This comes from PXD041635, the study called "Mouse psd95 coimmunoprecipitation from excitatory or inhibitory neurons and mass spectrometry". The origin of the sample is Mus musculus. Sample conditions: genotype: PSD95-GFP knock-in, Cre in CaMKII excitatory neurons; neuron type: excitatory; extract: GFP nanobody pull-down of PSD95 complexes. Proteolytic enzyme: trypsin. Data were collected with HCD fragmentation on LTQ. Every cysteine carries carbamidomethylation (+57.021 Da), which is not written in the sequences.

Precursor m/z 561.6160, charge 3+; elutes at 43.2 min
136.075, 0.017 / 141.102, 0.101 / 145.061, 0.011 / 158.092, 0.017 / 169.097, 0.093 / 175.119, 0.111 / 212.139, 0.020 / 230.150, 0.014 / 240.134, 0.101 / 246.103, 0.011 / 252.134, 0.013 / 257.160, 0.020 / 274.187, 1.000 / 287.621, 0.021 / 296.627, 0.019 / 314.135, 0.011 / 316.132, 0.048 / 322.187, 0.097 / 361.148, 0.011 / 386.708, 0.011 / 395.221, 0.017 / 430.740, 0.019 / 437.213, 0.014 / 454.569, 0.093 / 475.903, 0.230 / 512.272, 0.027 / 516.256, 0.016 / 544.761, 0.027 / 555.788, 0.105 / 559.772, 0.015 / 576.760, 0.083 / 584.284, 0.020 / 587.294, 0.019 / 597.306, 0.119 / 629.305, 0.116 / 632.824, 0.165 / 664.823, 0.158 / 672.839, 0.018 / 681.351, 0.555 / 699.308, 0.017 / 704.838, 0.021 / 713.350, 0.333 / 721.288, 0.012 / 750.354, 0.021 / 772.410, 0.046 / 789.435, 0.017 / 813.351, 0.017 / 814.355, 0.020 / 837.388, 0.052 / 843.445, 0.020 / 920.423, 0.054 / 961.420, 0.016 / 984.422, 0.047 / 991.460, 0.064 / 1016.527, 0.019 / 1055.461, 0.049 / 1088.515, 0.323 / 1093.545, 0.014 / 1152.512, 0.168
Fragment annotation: y1 +R 175.119, y2 +V 274.187, y6 789.435, y6++ 395.221, y7++ +A 430.740, y8++ +Y 512.272, y9++ +S 555.788, y10++ +M[Oxidation] 629.305, y11++ +A 664.823, y12++ +P 713.350, y12+++ 475.903, b2 +GS 145.061, b10 991.460, y1-NH3 158.092, y2-NH3 257.160, y6-NH3 772.410, y6-NH3++ 386.708, y7-NH3 843.445, y9-NH3 1093.545, y10-CH4SO++ 597.306, y11-CH4SO++ 632.824, y12-CH4SO++ 681.351, y12-NH3++ 704.838, b3-H2O 240.134, a3 230.150, int PA-CO 141.102, int PA 169.097, int PAM[Oxidation] 316.132, int PFRD 516.256, Y immonium 136.075
Putative peptide: GSIPAM[Oxidation]SYAPFRDVR
Est. probability: 99%
Competing matches: none in contention
Formula: C74H115N21O22S
Intensity explained: 73%
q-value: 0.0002
Source protein: Ras/Rap GTPase-activating protein SynGAP (Syngap1, F6SEU4)
Residues: 11-25
Stretches of unproven order: G1-S2, F11-D13